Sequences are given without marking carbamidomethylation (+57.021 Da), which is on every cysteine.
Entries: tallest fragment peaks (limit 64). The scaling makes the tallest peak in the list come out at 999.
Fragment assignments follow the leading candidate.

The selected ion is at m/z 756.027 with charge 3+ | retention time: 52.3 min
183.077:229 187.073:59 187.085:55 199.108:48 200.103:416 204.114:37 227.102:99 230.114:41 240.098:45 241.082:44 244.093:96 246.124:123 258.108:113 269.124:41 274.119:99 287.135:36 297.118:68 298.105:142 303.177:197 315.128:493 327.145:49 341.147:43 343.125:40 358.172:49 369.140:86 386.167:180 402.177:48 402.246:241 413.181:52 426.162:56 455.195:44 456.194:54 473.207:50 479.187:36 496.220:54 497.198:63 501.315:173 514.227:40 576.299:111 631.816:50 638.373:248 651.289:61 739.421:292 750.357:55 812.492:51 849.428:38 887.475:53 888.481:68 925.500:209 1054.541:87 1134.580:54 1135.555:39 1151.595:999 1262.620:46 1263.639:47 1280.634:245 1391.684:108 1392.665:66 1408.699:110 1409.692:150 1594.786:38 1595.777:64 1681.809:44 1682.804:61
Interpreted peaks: y3 +GAR at 303.177; y4 +V at 402.246; y5 +V at 501.315; y6 +H at 638.373; y7 +T at 739.421; y8 +W at 925.500; y9 +E at 1054.541; y10 +P at 1151.595; y10++ at 576.299; y11 +E at 1280.634; y12 +Q at 1408.699; y13 +W at 1594.786; y14 +S at 1681.809; b2 +AQ at 200.103; b3 +D at 315.128; b4 +A at 386.167; b5 +Q at 514.227; y11-H2O at 1262.620; y11-H2O++ at 631.816; b2-NH3 at 183.077; b3-H2O at 297.118; b3-NH3 at 298.105; b4-NH3 at 369.140; b5-H2O at 496.220; b5-NH3 at 497.198; a3 at 287.135; a4 at 358.172; p-NH3+++ at 750.357; int(DA) at 187.073; int(EP-CO) at 199.108; int(EP) at 227.102; int(QE-CO) at 230.114; int(QE-H2O) at 240.098; int(QD) at 244.093; int(SW-CO) at 246.124; int(QE) at 258.108; int(SW) at 274.119; int(SWQ) at 402.177; int(PEW) at 413.181; int(PEWTH) at 651.289; y12 M+1 at 1409.692; y13 M+1 at 1595.777; y14 M+1 at 1682.804
Putative peptide: AQDAQASWQEPEWTHVVGAR (prob. 0.99)
PTMs: none
Elemental formula: C99H144N30O32
Monoisotopic mass: 2265.0563 Da
Explained intensity: 85%
Cleavages seen: 16 of 19
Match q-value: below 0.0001
Protein match: Cilia- and flagella-associated protein 43 (LMXM_30_3150, E9B2B6)
Residues: 636-655
Measured neutral mass: 2265.059 Da
Order not shown by the fragments: A1-Q2, G18-R20

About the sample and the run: Organism of origin: Leishmania mexicana MHOM/GT/2001/U1103. Recorded for this sample: strain: MHOM/GT/2001/U1103 Cas9 T7; material: flagellar skeletons (axonemes) of promastigotes; genotype: parental (Cas9 T7); extract: detergent- and salt-insoluble flagellar skeleton fraction. The peptides come from proteins digested with trypsin. Mass spectrometer Q Exactive, fragmentation HCD.